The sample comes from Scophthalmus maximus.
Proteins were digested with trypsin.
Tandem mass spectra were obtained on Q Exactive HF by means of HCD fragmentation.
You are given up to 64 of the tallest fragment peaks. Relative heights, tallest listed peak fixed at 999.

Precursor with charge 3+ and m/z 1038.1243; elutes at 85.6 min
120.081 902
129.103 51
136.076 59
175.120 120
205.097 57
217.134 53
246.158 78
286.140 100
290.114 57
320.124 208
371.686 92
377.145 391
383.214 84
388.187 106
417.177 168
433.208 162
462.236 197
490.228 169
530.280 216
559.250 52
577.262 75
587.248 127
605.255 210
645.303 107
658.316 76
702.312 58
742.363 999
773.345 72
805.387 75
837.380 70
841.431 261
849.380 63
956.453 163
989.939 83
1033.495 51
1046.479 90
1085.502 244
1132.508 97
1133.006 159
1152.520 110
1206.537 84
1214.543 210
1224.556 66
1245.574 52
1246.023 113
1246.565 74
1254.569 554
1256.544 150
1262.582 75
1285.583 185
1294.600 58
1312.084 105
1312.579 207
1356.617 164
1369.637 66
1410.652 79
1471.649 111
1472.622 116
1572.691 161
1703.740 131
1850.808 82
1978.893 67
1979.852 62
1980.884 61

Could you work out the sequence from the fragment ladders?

The precursor ion (m/z 1038.1243, charge 3+) has a neutral mass of 3111.351 Da.

y ladder (C-terminus first), start = water + proton (19.018):
y1 175.120: +156.102 = R
y2 246.158: +71.038 = A
y3 383.214: +137.056 = H
y4 530.280: +147.066 = F
y5 645.303: +115.023 = D
y6 742.363: +97.060 = P
y7 841.431: +99.068 = V
y8 956.453: +115.022 = D
y9 1085.502: +129.049 = E
y10 1214.543: +129.041 = E
y11 1285.583: +71.040 = A
y12 1356.617: +71.034 = A
y13 1471.649: +115.032 = D
y14 1572.691: +101.042 = T
y15 1703.740: +131.049 = M
y16 1850.808: +147.068 = F
From the end of the y ladder to the whole peptide (MH+): 1261.55 = unidentified residues

b series (read from the N-terminus; start 1.007, a proton):
b ion 320.124: +319.117 = unidentified residues
b ion 377.145: +57.021 = G
b ion 490.228: +113.083 = L/I
b ion 605.255: +115.027 = D
b ion 702.312: +97.057 = P
b ion 849.380: +147.068 = F
b ion 1262.582: +413.202 = unidentified residues

Combined: <gap 319.117>GLDPF<gap 413.202>FMTDAAEEDVPDFHAR. These steps give only the mass of each gap. Each L may be isoleucine.

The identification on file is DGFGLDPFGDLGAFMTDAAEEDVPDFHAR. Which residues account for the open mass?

319.117: DGF, 319.117 by calculation
413.202: GDLGA, 413.191 by calculation
The peptide's calculated mass is 3111.356 Da.

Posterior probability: 0.99
Ion assignments: [(120.08, "immonium F"), (175.12, "y1"), (205.10, "int GF"), (246.16, "y2"), (286.14, "int GLD"), (320.12, "b3"), (371.69, "y6 2+"), (377.15, "b4"), (383.21, "y3"), (417.18, "int DPFG"), (433.21, "int FGLD"), (462.24, "a5"), (490.23, "b5"), (530.28, "y4"), (577.26, "a6"), (587.25, "b6-H2O"), (605.26, "b6"), (645.30, "y5"), (702.31, "b7"), (742.36, "y6"), (841.43, "y7"), (849.38, "b8"), (956.45, "y8"), (989.94, "y18 2+"), (1046.48, "y19 2+"), (1085.50, "y9"), (1132.51, "y21 2+"), (1133.01, "y21 2+ isotope"), (1214.54, "y10"), (1245.57, "y23-H2O 2+"), (1254.57, "y23 2+"), (1262.58, "b13"), (1285.58, "y11"), (1312.08, "y24 2+"), (1312.58, "y24 2+ isotope"), (1356.62, "y12"), (1471.65, "y13"), (1572.69, "y14"), (1703.74, "y15"), (1850.81, "y16"), (1978.89, "y18")]